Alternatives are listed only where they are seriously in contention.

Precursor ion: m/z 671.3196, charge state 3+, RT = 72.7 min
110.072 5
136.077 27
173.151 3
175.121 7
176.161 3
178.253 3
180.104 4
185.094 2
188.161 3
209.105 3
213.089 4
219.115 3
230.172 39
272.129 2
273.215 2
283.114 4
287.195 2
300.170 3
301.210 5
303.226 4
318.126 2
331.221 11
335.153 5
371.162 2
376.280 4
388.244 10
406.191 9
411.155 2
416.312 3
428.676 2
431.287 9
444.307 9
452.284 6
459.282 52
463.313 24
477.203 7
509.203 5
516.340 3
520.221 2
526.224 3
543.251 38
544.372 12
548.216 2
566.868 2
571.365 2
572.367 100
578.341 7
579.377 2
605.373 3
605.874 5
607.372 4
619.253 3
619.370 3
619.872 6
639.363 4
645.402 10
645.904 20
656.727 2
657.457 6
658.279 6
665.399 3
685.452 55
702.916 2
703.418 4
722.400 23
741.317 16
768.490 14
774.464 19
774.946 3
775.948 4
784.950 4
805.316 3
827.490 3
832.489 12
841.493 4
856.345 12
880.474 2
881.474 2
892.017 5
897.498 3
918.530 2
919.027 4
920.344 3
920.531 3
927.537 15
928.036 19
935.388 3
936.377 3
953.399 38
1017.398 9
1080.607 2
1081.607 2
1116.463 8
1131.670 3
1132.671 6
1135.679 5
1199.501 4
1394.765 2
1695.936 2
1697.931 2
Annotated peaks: 110.072 = imm(H), 136.077 = imm(Y), 175.121 = y1, 185.094 = internal PD-CO, 209.105 = internal HA, 213.089 = internal PD, 230.172 = intact tag, 272.129 = y4^2, 273.215 = a1, 301.210 = b1, 318.126 = y2-NH3, 335.153 = y2, 388.244 = b2, 406.191 = y3, 431.287 = a3, 459.282 = b3, 477.203 = y8-CH4SO^2, 509.203 = y8^2, 526.224 = y4-NH3, 543.251 = y4, 544.372 = a4, 572.367 = b4, 657.457 = a5, 658.279 = y5, 685.452 = b5, 741.317 = y6-CH4SO, 768.490 = b6-CH4SO, 805.316 = y6, 832.489 = b6, 856.345 = y7-CH4SO, 920.344 = y7, 953.399 = y8-CH4SO, 1017.398 = y8, 1116.463 = y9-CH4SO
Ranked matches:
#1 (tmt)-ASALIM(ox)YPDM(ox)DHAC(cam)R	high, 99%
Modifications: a TMT 6/10/11-plex tag on the N-terminus, oxidation on M6, oxidation on M10 and carbamidomethylation on C14
Formula: C81[13C]4H135N22[15N]O27S3
Calculated mass: 2010.9164 Da
Share of listed intensity explained: 61%
Organism: Desulfitobacterium hafniense
Observed mass: 2010.937 Da
Order not fixed by the main ion series: none

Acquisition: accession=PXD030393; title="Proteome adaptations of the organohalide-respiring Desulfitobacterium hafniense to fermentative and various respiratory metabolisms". The sample was prepared from Desulfitobacterium hafniense DCB-2. Experimental condition: strain: DCB-2; material: cells; extract: OFF-Gel peptide fraction; fraction: 05. Proteins were cut into peptides with trypsin. Fragmentation by HCD; spectra measured on Orbitrap Fusion Lumos.